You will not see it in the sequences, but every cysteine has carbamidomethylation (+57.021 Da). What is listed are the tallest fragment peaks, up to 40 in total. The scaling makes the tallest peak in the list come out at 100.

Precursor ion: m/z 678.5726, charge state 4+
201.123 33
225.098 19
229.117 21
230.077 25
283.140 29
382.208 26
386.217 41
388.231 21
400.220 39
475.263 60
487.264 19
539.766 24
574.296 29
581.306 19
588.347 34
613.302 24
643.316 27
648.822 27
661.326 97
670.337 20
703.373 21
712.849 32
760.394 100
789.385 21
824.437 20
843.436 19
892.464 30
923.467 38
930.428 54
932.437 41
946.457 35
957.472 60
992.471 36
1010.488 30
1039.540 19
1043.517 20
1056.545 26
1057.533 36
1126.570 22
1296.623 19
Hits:
  TSVHGVSFDISFDKEDSAQSSTPNR	0.90
Mods: none
Molecular formula: C114H175N33O44
Theoretical neutral mass: 2710.2471 Da
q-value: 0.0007
Organism: Mus musculus
Order taken from the database: T1-V6, S7-D9, S11-A18, P23-R25
Fragment ions: 386.217 y3, 487.264 y4, 574.296 y5, 581.306 b6, 643.316 y6-H2O, 661.326 y6, 789.385 y7, 930.428 b9, 1043.517 b10

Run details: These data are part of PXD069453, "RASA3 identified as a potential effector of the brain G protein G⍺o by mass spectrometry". The sample was prepared from Mus musculus. The proteins had been digested by trypsin. Acquired on Q Exactive Plus.